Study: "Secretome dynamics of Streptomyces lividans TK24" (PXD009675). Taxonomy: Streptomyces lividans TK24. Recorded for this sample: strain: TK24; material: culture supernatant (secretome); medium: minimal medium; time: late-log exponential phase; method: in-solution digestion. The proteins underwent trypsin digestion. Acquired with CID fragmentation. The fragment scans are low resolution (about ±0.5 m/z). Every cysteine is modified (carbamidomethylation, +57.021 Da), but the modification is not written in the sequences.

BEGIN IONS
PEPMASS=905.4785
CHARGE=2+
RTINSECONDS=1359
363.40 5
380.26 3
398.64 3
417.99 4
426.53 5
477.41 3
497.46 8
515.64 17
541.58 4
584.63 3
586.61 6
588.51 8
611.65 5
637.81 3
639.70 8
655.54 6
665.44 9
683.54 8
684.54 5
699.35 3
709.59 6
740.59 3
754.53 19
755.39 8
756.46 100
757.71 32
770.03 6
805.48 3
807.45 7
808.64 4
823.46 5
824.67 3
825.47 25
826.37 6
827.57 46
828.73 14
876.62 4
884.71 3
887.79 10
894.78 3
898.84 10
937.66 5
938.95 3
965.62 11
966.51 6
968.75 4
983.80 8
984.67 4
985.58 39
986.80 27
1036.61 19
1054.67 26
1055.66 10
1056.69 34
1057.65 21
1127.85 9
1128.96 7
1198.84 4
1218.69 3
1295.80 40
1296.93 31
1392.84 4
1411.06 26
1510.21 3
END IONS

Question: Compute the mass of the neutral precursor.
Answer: Using (m/z − 1.00728) × 2, the mass is 1808.942 Da.

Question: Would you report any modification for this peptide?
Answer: None to report.

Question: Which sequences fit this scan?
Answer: AASAVDPAAASAAPAGLTAAR [99%]

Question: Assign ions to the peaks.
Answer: 497.46 [b6-H2O], 515.64 [b6], 584.63 [a7], 588.51 [y6], 639.70 [y15-H2O^2], 655.54 [a8], 665.44 [b8-H2O], 683.54 [b8], 684.54 [b8 isotope], 754.53 [b9], 755.39 [b9 isotope], 756.46 [y8], 807.45 [b10-H2O], 808.64 [b10-H2O isotope], 825.47 [b10], 826.37 [b10 isotope], 827.57 [y9], 828.73 [y9 isotope], 894.78 [b11-H2O], 898.84 [y10], 965.62 [b12-H2O], 966.51 [b12-H2O isotope], 968.75 [y11-NH3], 983.80 [b12], 984.67 [b12 isotope], 985.58 [y11], 1036.61 [b13-H2O], 1054.67 [b13], 1055.66 [b13 isotope], 1056.69 [y12], 1057.65 [y12 isotope], 1127.85 [y13], 1128.96 [y13 isotope], 1198.84 [y14], 1295.80 [y15], 1296.93 [y15 isotope], 1411.06 [y16]

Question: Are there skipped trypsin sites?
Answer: None.

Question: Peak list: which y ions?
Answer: y6, y8, y9, y10, y11, y12, y13, y14, y15 and y16.

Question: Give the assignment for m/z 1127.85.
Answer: It is y13 at m/z 1127.85: the last 13 residues (AASAAPAGLTAAR), charge 1+.

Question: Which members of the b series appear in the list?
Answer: b6, b8, b9, b10, b12 and b13.